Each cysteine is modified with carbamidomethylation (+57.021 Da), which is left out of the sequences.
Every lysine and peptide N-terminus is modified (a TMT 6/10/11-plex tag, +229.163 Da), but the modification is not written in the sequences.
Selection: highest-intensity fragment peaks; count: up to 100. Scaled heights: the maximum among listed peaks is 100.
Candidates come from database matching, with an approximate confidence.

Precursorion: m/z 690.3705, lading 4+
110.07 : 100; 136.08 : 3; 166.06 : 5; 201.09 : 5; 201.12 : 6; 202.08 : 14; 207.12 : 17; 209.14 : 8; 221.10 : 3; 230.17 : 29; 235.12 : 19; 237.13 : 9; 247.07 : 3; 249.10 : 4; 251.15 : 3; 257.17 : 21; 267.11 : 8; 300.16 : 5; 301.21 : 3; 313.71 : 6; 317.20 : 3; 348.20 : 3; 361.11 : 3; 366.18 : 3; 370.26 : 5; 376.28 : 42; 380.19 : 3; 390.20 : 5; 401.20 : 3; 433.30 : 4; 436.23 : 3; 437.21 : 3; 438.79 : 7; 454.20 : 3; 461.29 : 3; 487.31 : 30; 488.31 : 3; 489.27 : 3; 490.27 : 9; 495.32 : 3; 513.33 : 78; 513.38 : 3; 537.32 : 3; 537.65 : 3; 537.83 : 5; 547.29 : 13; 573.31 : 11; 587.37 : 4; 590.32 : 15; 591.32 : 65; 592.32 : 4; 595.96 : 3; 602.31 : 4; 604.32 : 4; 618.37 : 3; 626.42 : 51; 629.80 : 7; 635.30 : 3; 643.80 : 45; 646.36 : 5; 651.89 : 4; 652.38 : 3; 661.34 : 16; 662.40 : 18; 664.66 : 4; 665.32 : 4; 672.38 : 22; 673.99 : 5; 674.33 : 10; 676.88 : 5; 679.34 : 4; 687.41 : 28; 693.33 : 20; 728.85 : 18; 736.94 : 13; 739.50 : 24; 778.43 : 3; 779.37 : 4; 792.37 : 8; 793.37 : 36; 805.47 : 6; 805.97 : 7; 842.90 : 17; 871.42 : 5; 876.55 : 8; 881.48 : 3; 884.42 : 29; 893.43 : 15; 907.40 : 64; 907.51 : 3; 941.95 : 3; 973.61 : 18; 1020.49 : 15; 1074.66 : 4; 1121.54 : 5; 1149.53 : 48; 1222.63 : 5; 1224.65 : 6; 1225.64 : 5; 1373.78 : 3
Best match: STEGGMDIEHVAEVTPHLIHK 99%
Mods: only the fixed ones
Chemical formula: C115[13C]8H198N30[15N]2O37S
Calculated mass: 2757.4525 Da
Cleavages seen: 19 of 20
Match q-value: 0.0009
Measured neutral mass: 2757.453 Da
Fragment assignments: 376.28 is y1, 513.33 is y2, 257.17 is y2²⁺, 626.42 is y3, 313.71 is y3²⁺, 739.50 is y4, 370.26 is y4²⁺, 438.79 is y5²⁺, 973.61 is y6, 487.31 is y6²⁺, 1074.66 is y7, 537.83 is y7²⁺, 587.37 is y8²⁺, 651.89 is y9²⁺, 687.41 is y10²⁺, 736.94 is y11²⁺, 805.47 is y12²⁺, 537.32 is y12³⁺, 317.20 is b1, 547.29 is b3, 604.32 is b4, 661.34 is b5, 792.37 is b6, 907.40 is b7, 1020.49 is b8, 1149.53 is b9, 643.80 is b10²⁺, 693.33 is b11²⁺, 728.85 is b12²⁺, 793.37 is b13²⁺, 842.90 is b14²⁺, 893.43 is b15²⁺, 941.95 is b16²⁺, 673.99 is b17³⁺, 495.32 is y2-H2O, 884.42 is b15-H2O²⁺, 1121.54 is a9, 201.09 is AE internal, 201.12 is VT internal, 207.12 is PH-CO internal, 209.14 is HV-CO internal, 235.12 is PH internal, 237.13 is HV internal, 247.07 is MD internal, 249.10 is EH-H2O internal, 251.15 is HL internal, 267.11 is EH internal, 300.16 is VAE internal, 348.20 is PHL internal, 361.11 is GGMD internal, 366.18 is EHV internal, 380.19 is IEH internal, 461.29 is PHLI internal, 110.07 is H immonium, 230.17 is intact tag, 674.33 is b17³⁺+i, 805.97 is y12²⁺+i

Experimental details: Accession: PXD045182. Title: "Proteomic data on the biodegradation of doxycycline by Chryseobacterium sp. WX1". The sample was taken from Chryseobacterium sp. P567. Experimental condition: strain: WX1; material: cells; time: 24 h; medium: doxycycline degradation medium. The digesting enzyme was trypsin. For these measurements the instrument was Orbitrap Exploris 480 and fragmentation was done by HCD.